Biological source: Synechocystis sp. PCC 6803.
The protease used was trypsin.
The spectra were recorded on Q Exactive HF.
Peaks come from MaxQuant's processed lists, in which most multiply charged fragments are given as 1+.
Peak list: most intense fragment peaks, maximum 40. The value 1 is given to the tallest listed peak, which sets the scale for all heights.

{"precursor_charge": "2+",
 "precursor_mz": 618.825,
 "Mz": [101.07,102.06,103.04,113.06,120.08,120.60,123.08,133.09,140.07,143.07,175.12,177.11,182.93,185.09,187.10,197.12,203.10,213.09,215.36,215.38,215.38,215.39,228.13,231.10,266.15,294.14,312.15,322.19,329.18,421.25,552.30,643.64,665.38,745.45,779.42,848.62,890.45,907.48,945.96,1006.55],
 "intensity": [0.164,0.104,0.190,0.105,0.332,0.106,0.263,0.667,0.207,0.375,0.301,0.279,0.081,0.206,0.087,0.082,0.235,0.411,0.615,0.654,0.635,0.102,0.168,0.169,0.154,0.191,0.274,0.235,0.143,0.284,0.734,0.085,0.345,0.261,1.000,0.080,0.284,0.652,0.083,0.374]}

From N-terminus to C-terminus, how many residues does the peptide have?
10 residues.

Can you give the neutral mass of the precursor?
Neutral mass: 1235.635 Da; formula: (m/z − 1.00728) × 2.

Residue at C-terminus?
Arginine, symbol R.

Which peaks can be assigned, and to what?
[(101.07, "Q immonium"), (102.06, "a1"), (120.08, "F immonium"), (175.12, "y1"), (203.10, "a2"), (213.09, "b2-H2O"), (228.13, "int VQ"), (231.10, "b2"), (312.15, "b3-H2O"), (322.19, "y2"), (329.18, "int TVQ"), (421.25, "y3"), (552.30, "y4"), (665.38, "y5"), (779.42, "y6"), (890.45, "y7-NH3"), (907.48, "y7"), (1006.55, "y8")]

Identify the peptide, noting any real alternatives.
ETVQNLMVFR
Probability correct: 0.99
Could also be: none in contention

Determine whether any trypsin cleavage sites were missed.
No missed cleavages.